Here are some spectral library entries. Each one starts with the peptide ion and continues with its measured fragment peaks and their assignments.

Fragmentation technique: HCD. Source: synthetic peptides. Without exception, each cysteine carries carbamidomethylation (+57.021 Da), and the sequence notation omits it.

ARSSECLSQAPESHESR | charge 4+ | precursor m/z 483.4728
102.054,55 = imm. E; 105.065,68; 110.071,53 = imm. H; 116.016,94; 129.103,102; 133.043,227 = imm. C(cam);
141.102,62 = AP-CO internal; 155.081,76; 169.096,54 = AP internal; 172.107,76 = QA-CO internal; 175.119,74 = y1; 181.060,56;
199.072,98; 199.108,87 = PE-CO internal; 200.103,78 = QA internal; 201.124,139 = LS internal; 211.119,55 = b2-NH3; 216.098,508 = SQ internal;
227.101,108 = PE internal; 246.128,101; 262.151,213 = y2; 264.629,69 = y4(2+); 266.112,76; 274.643,54;
281.131,85 = y7(3+); 287.135,160 = SQA internal; 308.146,90 = y5(2+); 309.155,54; 332.146,73; 337.147,95;
341.494,55; 346.145,145 = b6(2+); 357.180,59; 391.214,255; 402.208,135 = b4; 412.186,91 = y7-H2O(2+);
421.194,1000 = y7(2+); 437.198,57 = b8-H2O(2+); 445.712,53; 446.203,112 = b8(2+); 456.712,541 = y8(2+); 475.223,58;
503.261,97; 511.738,157 = y9-H2O(2+); 512.230,316 = y9-NH3(2+); 528.251,160 = y4; 531.252,658 = b5; 537.732,154;
546.259,61; 548.276,120; 556.310,216; 564.258,271 = y10(2+); 600.272,400; 603.280,57;
613.331,227; 615.284,355 = y5; 663.289,136 = a6; 691.283,796 = b6; 704.331,69; 744.327,181 = y6;
776.371,139 = a7; 804.368,161 = b7; 841.380,977 = y7; 912.414,288 = y8
Match probability: 0.99

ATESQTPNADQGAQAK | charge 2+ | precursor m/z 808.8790
147.112,29 = y1; 155.081,21 = b2-H2O; 173.092,32 = b2; 216.097,20 = SQ internal; 218.150,43 = y2; 284.124,67 = b3-H2O;
302.134,39 = b3; 317.145,32 = SQT internal; 327.129,27 = ESQ-H2O internal; 345.140,23 = ESQ internal; 346.208,47 = y3; 371.155,22 = b4-H2O;
388.182,20; 389.166,41 = b4; 406.192,24; 417.245,16 = y4; 428.176,22; 446.188,28 = TESQ internal;
474.267,113 = y5; 481.203,23; 499.216,59 = b5-H2O; 500.249,40 = y10(2+); 517.225,106 = b5; 526.223,15 = PNADQ internal;
550.769,30 = y11(2+); 565.225,14; 573.253,21; 582.251,65; 583.240,26; 590.278,20 = a6;
600.262,175 = b6-H2O; 601.249,45 = b6-NH3; 602.325,105 = y6; 605.793,26 = y12-H2O(2+); 614.798,22 = y12(2+); 618.272,308 = b6;
649.311,39 = y13-H2O(2+); 658.313,86 = y13(2+); 713.830,18 = y14-H2O(2+); 714.327,22 = y14-NH3(2+); 717.351,154 = y7; 722.836,36 = y14(2+);
764.850,14 = y15-NH3(2+); 782.352,19; 788.390,52 = y8; 790.867,26; 791.362,79; 799.873,296 = prec-H2O(2+);
882.396,20 = b9-H2O; 883.388,21; 900.404,48 = b9; 902.434,42 = y9; 981.470,16 = y10-H2O; 982.464,32 = y10-NH3;
997.414,17 = b10-H2O; 999.484,1000 = y10; 1015.434,14 = b10; 1100.531,344 = y11; 1126.472,14 = b11-NH3; 1143.484,20 = b11;
1211.559,22 = y12-NH3; 1228.588,35 = y12; 1271.542,16 = b13; 1315.612,44 = y13
Match probability: 0.99